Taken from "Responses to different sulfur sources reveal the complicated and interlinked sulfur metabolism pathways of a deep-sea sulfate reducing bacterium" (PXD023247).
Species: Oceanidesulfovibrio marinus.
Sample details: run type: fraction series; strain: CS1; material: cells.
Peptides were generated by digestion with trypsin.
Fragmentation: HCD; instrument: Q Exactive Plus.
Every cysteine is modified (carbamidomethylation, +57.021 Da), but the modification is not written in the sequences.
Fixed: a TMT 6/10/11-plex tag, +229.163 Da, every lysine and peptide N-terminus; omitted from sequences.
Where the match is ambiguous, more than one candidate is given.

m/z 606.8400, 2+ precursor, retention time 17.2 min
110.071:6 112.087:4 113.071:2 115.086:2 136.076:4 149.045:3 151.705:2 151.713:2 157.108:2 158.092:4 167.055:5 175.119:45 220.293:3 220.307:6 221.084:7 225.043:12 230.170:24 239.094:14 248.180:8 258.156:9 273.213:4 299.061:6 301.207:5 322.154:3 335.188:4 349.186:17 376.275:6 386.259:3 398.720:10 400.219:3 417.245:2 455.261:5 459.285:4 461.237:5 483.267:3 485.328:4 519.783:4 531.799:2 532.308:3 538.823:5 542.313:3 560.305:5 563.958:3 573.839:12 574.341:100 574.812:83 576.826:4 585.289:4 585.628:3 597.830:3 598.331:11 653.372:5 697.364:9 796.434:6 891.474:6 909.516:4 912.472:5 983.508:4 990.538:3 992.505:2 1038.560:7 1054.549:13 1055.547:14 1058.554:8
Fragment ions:
- immonium H, 110.07
- immonium R-NH3, 112.09
- y1-H2O, 157.11
- y1-NH3, 158.09
- y1, 175.12
- tag ion, 230.17
- a1, 273.21
- b1, 301.21
- b4²⁺, 349.19
- b5²⁺, 398.72
- y3-NH3, 400.22
- y3, 417.25
- b6²⁺, 455.26
- b2, 461.24
- b7²⁺, 519.78
- a3, 532.31
- b3, 560.31
- precursor-H2O²⁺, 597.83
- precursor-NH3²⁺, 598.33
- y5, 653.37
- b4, 697.36
- b5, 796.43
- b6, 909.52
- y7, 912.47
- b7, 1038.56
Call: ACVHVLER (confidence 0.99)
PTMs: only the fixed ones | Monoisotopic mass: 1211.6648 Da | Bond coverage: 7 of 7 | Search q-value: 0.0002 | Protein match: GDP-L-fucose synthase (fcl, A0ABX6NF16)